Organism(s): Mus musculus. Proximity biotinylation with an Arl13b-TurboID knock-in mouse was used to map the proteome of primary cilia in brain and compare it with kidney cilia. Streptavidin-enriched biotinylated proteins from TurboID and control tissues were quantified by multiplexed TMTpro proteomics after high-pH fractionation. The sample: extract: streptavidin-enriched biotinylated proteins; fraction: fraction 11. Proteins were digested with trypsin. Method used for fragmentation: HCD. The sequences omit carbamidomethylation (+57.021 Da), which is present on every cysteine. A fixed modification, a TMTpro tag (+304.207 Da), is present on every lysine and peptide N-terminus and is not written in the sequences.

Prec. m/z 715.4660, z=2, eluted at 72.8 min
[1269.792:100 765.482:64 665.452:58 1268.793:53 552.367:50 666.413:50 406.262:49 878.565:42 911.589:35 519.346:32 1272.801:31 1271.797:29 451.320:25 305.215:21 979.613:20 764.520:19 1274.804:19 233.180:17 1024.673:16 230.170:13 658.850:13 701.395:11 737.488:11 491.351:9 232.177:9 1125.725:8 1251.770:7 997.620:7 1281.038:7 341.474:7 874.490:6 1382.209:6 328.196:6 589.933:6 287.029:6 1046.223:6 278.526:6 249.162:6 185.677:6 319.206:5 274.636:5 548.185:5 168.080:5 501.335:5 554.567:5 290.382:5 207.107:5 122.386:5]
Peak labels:
451.320	y1
552.367	y2
665.452	y3
764.520	y4
911.589	y5
1024.673	y6
406.262	b1
519.346	b2
666.413	b3
765.482	b4
878.565	b5
979.613	b6
501.335	b2-H2O
491.351	a2
737.488	a4
305.215	intact tag
Proposed peptides:
#1 TIFVLTK (prob. 0.95)
Bonds covered: 6 of 6; Measured neutral mass: 1428.917 Da